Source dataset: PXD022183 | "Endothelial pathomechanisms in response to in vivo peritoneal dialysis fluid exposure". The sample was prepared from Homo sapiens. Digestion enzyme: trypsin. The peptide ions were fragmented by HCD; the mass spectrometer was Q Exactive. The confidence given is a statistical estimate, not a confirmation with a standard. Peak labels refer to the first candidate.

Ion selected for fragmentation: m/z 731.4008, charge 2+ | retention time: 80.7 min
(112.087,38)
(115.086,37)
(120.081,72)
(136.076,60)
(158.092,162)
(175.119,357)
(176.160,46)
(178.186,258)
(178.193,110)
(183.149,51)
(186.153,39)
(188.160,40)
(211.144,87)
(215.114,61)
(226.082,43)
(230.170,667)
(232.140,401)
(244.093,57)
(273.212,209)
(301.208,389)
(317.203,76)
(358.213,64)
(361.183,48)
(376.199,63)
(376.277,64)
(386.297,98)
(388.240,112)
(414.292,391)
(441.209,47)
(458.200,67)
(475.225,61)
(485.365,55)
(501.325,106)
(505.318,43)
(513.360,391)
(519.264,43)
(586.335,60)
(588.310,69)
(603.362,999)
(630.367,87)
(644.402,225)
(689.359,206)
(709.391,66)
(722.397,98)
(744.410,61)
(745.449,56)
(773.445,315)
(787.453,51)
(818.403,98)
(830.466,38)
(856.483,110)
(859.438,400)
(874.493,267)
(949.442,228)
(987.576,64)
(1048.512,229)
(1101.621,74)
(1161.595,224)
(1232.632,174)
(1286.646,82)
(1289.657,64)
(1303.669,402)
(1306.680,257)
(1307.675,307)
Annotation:
mz,ion
175.12,y1
232.14,y2
361.18,y3
475.23,y4
588.31,y5
689.36,y6
818.40,y7
949.44,y8
1048.51,y9
1161.60,y10
301.21,b1
414.29,b2
513.36,b3
644.40,b4
773.45,b5
874.49,b6
987.58,b7
1101.62,b8
158.09,y1-17
215.11,y2-17
458.20,y4-17
856.48,b6-18
273.21,a1
386.30,a2
485.37,a3
745.45,a5
722.40,precursor-18^2+
226.08,NE-18 internal
244.09,NE internal
112.09,imm(R-17)
230.17,cleaved tag
Suggested sequence: [TMT6plex]-ALVMETLNEGR - 0.99
Mass error: +0.7 ppm
Intensity explained: 56%
Bonds covered: 10 of 10
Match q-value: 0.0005
From protein: RUS family member 1 (RUSF1, Q96GQ5)
Organism: Homo sapiens
Residues whose order the peaks leave open: none